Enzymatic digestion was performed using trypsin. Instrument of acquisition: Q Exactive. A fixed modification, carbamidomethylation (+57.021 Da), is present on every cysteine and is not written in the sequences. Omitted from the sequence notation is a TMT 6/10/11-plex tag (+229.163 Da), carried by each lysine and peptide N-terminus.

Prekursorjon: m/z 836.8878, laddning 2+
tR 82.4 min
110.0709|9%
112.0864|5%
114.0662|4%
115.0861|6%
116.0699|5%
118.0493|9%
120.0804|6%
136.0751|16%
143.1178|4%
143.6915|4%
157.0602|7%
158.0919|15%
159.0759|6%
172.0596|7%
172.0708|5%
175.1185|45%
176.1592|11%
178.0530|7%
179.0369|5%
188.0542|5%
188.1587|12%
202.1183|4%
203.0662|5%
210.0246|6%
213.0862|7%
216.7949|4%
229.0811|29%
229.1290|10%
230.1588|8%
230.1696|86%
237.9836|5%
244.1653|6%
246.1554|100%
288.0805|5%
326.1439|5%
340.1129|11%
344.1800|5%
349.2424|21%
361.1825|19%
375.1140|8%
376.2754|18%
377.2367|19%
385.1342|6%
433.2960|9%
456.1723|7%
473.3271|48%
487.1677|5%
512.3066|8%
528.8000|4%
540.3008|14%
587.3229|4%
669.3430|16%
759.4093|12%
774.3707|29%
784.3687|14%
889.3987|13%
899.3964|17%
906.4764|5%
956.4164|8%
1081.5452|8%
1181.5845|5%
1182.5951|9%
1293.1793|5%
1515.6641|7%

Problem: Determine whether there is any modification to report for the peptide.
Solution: Yes. The peptide carries the following: deamidation on N5.

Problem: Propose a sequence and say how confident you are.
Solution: {"FYEDN(+0.98)GQLDDAR": 0.99}

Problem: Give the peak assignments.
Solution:
175.1185 → y1
246.1554 → y2
361.1825 → y3
774.3707 → y7
889.3987 → y8
377.2367 → b1
540.3008 → b2
669.3430 → b3
784.3687 → b4
899.3964 → b5
956.4164 → b6
158.0919 → y1-NH3
229.1290 → y2-NH3
349.2424 → a1
512.3066 → a2
288.0805 → internal-DN(+0.98)G
112.0864 → Imm-R-NH3
120.0804 → Imm-F
136.0751 → Imm-Y
230.1696 → cleaved tag

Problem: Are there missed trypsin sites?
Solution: It has none.